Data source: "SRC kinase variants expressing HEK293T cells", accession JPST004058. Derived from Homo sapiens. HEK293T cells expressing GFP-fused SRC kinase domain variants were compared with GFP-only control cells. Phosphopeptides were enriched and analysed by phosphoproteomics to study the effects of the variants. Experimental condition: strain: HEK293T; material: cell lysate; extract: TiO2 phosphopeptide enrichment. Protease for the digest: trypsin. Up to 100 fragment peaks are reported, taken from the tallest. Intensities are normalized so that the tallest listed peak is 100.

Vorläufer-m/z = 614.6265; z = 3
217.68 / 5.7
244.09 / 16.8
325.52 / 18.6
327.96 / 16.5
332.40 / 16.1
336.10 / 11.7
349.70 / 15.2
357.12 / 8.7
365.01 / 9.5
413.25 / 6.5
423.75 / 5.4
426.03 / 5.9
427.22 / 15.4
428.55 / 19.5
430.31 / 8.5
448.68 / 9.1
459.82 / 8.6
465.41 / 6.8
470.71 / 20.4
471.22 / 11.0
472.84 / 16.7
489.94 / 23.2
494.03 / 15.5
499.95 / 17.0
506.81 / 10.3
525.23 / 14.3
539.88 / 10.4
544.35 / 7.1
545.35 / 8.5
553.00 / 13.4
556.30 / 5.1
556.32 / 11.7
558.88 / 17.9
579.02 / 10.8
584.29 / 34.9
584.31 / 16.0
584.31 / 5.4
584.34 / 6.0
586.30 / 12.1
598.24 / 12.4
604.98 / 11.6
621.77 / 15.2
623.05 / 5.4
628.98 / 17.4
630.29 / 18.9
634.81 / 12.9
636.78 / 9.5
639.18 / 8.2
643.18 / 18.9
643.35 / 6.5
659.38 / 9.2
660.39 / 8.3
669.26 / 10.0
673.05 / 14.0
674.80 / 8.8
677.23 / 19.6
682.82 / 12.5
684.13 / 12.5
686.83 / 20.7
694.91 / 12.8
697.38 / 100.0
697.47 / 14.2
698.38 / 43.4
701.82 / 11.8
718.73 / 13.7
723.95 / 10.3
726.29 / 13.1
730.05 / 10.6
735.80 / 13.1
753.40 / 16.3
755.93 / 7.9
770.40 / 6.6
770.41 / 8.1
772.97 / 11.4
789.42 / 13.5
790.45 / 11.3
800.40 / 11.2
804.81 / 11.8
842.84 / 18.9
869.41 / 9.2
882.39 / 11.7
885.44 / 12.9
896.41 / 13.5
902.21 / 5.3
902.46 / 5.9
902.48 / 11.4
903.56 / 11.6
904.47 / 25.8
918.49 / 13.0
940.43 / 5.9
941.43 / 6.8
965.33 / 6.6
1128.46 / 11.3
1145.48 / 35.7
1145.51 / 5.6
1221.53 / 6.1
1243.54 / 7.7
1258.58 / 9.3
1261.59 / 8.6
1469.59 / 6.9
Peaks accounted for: 430.31: y4, 544.35: y5 +N, 659.38: y6 +D, 902.46: y8 +NE, 1145.48: y9 +Y[+79.9663], 1258.58: y10 +I, 584.29: b5, 697.38: b6 +I, 470.71: b7++ +Y[+79.9663], 1469.59: b12, 770.40: y7-H2O, 885.44: y8-NH3, 1128.46: y9-NH3, 726.29: b12-H2O++
Call: RGPC[+57.0215]IIY[+79.9663]NEDNGIIK
Chance of being right: 0.99
Next best: n/a
Precursor error: +1.8 ppm
Matched intensity: 21%
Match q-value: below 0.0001
Source protein: Large ribosomal subunit protein uL4 (RPL4, P36578)
Protein positions: 205-219
Neutral mass: 1840.858 Da
Stretches of unproven order: R1-I5, N8-E9, I13-K15